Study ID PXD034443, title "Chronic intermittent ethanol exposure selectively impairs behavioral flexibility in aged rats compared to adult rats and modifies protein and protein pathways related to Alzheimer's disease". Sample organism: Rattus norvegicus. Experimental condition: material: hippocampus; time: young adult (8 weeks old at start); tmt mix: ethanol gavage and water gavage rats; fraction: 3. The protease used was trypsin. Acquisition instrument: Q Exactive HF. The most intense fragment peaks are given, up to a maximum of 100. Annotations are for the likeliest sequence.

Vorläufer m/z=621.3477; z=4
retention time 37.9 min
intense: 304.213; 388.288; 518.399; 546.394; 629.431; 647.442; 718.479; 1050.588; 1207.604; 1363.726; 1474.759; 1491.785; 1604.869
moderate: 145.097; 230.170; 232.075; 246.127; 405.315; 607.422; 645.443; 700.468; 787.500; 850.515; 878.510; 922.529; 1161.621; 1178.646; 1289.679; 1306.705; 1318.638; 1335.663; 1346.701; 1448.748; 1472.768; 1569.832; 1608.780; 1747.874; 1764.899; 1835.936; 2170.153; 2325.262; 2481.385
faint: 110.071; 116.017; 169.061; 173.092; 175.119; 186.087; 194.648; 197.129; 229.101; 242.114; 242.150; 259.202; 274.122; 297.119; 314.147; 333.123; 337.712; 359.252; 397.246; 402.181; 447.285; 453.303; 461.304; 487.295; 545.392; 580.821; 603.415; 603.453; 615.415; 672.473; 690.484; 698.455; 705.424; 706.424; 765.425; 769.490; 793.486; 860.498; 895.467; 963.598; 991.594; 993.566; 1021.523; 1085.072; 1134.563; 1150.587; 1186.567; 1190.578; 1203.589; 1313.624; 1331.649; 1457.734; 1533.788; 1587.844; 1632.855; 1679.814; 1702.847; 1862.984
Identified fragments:
- y1, 175.119
- y2, 607.422
- y2 2+, 304.213
- y4, 793.486
- y4 2+, 397.246
- y5, 922.529
- y6, 993.566
- y7, 1050.588
- y8, 1178.646
- y9, 1306.705
- y10, 1363.726
- y11, 1491.785
- y12, 1604.869
- y13, 1764.899
- y14, 1835.936
- b2, 546.394
- b3, 647.442
- b4, 718.479
- b5, 878.510
- b6, 991.594
- y3-NH3, 705.424
- y8-NH3, 1161.621
- y8-H2O 2+, 580.821
- y9-NH3, 1289.679
- y10-NH3, 1346.701
- y11-NH3, 1474.759
- y12-NH3, 1587.844
- y13-NH3, 1747.874
- b3-H2O, 629.431
- b4-H2O, 700.468
- b5-H2O, 860.498
- b6-H2O 2+, 487.295
- a1, 405.315
- a2, 518.399
- a4, 690.484
- a5, 850.515
- a6, 963.598
- internal TA-CO, 145.097
- internal TA, 173.092
- internal QG, 186.087
- internal AC(cam), 232.075
- internal LQ, 242.150
- internal C(cam)L-CO, 246.127
- internal C(cam)L, 274.122
- internal QGQ, 314.147
- internal TAC(cam), 333.123
- internal C(cam)LQ, 402.181
First choice: (tmtpro)-KLTAC(cam)LQGQQGAEADK(tmtpro)R (75%) or K(tmtpro)LTAC(cam)LQGQQGAEADK(tmtpro)R (20%)
The fragments leave the site open.
Protein match: Rho GTPase-activating protein 44 (Arhgap44, F1LQX4); Residues: 49-65; Organism: Rattus norvegicus; Measured neutral mass: 2481.362 Da